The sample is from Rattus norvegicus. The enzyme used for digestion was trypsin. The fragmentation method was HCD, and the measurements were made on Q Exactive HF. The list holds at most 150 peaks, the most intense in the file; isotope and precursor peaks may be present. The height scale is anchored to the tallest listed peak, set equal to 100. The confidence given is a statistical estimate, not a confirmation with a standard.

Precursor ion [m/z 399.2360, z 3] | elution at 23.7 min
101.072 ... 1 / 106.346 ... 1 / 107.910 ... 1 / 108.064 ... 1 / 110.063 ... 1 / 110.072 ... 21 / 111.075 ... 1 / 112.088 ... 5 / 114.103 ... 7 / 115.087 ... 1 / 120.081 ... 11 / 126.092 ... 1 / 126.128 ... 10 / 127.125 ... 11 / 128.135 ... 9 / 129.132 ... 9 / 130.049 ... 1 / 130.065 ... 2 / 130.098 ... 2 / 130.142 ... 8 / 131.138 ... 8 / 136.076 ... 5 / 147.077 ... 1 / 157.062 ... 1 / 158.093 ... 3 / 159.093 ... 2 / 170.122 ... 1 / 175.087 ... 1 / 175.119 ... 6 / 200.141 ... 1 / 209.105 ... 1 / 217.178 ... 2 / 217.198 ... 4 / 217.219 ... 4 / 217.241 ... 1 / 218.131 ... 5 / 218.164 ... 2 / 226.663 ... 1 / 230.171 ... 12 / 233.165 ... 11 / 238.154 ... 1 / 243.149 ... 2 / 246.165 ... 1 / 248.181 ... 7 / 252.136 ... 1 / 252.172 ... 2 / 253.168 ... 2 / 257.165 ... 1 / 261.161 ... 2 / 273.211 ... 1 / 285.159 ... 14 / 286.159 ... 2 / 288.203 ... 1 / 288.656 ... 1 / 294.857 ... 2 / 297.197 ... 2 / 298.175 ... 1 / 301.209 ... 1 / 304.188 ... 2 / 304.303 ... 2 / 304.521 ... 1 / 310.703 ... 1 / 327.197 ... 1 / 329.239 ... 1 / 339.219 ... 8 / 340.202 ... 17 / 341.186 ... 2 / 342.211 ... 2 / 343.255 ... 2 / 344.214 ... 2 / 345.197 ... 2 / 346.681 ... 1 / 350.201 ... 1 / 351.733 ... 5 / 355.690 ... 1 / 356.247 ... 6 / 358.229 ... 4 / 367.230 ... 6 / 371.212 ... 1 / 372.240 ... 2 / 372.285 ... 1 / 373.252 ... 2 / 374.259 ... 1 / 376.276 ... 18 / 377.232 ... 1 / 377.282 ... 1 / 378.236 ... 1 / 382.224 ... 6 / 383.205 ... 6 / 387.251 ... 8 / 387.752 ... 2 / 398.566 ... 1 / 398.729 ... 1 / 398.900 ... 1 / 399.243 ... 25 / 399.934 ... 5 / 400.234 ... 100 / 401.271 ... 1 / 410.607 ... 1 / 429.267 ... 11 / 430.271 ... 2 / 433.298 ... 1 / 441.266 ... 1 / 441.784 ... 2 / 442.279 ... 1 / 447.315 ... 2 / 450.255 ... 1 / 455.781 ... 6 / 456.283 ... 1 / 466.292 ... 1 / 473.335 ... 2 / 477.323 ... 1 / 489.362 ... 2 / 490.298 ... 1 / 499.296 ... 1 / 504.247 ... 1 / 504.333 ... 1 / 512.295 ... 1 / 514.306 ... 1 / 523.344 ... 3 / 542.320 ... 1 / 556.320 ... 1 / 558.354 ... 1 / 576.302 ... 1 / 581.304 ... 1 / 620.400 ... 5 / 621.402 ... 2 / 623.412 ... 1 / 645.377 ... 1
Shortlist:
1) [TMT6plex]-AGSMMLK[TMT6plex] (confidence 90%)
Modifications: a TMT 6/10/11-plex tag on the N-terminus and a TMT 6/10/11-plex tag on K7 | Chemical formula: C46[13C]8H96N10[15N]2O13S2 | Mass error: -0.7 ppm | Protein match: RCG24063 (rCG_24063, A6JST9) | Protein's organism: Rattus norvegicus | Measured neutral mass: 1194.686 Da | Order taken from the database: S3-M4
Explained peaks: 376.276 = y1; 489.362 = y2; 620.400 = y3; 310.703 = y3^2; 301.209 = b1; 358.229 = b2; 576.302 = b4; 273.211 = a1; 230.171 = intact tag; 126.128 = reporter; 127.125 = reporter; 128.135 = reporter; 129.132 = reporter; 130.142 = reporter; 131.138 = reporter; 377.282 = y1 iso1; 621.402 = y3 iso1